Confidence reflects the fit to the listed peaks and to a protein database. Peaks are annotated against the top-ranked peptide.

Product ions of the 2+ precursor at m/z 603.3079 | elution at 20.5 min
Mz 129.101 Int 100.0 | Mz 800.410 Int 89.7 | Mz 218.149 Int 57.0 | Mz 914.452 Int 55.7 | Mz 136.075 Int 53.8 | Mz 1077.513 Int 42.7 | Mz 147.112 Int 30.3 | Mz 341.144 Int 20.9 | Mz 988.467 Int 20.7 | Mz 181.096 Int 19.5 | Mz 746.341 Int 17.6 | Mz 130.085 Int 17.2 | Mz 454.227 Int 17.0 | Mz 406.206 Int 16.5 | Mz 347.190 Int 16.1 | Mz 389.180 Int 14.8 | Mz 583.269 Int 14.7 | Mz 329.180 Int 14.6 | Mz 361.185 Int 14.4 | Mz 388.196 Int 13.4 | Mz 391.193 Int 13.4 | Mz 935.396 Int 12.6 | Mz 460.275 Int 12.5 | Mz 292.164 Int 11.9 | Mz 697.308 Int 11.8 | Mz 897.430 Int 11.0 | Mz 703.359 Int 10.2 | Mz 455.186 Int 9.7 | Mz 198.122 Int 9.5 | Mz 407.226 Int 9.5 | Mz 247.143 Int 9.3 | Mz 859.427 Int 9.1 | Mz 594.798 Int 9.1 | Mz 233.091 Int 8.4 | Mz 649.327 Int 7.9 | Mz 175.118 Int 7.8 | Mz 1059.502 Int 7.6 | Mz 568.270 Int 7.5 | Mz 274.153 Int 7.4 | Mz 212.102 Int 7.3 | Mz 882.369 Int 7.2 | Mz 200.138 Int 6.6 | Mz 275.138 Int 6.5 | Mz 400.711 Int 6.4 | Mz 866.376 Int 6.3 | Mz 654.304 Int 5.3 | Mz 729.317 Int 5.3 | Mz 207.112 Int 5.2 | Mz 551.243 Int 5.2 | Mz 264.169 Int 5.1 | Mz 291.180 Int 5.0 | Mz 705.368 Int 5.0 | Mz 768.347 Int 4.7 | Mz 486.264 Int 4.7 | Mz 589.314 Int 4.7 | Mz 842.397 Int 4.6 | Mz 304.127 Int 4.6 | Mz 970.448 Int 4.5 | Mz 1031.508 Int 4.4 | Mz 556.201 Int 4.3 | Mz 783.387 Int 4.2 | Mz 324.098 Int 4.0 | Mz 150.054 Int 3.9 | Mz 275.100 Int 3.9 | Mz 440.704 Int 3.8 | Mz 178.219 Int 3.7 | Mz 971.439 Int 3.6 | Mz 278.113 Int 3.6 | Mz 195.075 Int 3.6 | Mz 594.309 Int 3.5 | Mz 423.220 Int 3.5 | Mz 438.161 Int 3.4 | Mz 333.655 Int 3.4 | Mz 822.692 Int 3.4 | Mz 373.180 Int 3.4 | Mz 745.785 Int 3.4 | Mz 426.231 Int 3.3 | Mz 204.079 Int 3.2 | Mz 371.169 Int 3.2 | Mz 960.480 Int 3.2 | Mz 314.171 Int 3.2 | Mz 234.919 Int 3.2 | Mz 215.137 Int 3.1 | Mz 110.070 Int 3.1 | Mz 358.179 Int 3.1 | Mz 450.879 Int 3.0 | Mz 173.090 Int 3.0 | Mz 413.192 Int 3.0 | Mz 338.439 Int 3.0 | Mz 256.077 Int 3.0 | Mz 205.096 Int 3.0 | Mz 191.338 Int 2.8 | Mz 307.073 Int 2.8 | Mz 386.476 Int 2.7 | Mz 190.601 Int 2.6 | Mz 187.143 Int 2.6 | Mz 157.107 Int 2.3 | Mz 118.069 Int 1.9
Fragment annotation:
| m/z | ion |
|---|---|
| 147.112 | y1 +K |
| 218.149 | y2 +A |
| 347.190 | y3 +E |
| 460.275 | y4 +I |
| 589.314 | y5 +E |
| 703.359 | y6 +N |
| 800.410 | y7 +P |
| 400.711 | y7++ |
| 914.452 | y8 +N |
| 1077.513 | y9 +Y |
| 292.164 | b2 +KY |
| 406.206 | b3 +N |
| 746.341 | b6 +PNE |
| 859.427 | b7 +I |
| 988.467 | b8 +E |
| 1059.502 | b9 +A |
| 129.101 | y1-H2O |
| 130.085 | y1-NH3 |
| 200.138 | y2-H2O |
| 329.180 | y3-H2O |
| 783.387 | y7-NH3 |
| 897.430 | y8-NH3 |
| 274.153 | b2-H2O |
| 275.138 | b2-NH3 |
| 388.196 | b3-H2O |
| 389.180 | b3-NH3 |
| 729.317 | b6-NH3 |
| 842.397 | b7-NH3 |
| 971.439 | b8-NH3 |
| 264.169 | a2 |
| 1031.508 | a9 |
| 594.309 | p-H2O++ |
| 594.798 | p-NH3++ |
| 212.102 | int NP |
| 278.113 | int YN |
| 314.171 | int IEA |
| 341.144 | int PNE |
| 454.227 | int PNEI |
| 455.186 | int NPNE |
| 583.269 | int PNEIE |
| 654.304 | int PNEIEA |
| 136.075 | immonium Y |
Ranking:
* KYNPNEIEAK: 99%
PTMs: none
Matched intensity: 73%
Backbone bonds with an ion: 9 of 9
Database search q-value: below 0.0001
Protein match: Leucine--tRNA ligase (leuS, A5FMG2)
Position in protein: 2-11
Order not fixed by the main ion series: none

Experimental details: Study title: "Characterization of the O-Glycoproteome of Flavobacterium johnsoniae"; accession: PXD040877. Sample: Flavobacterium johnsoniae UW101. Experimental condition: strain: UW101; material: soluble fraction; extract: SDS-PAGE gel bands, trypsin digest. The protease here was trypsin. What were the spectra measured on? Orbitrap Fusion Lumos.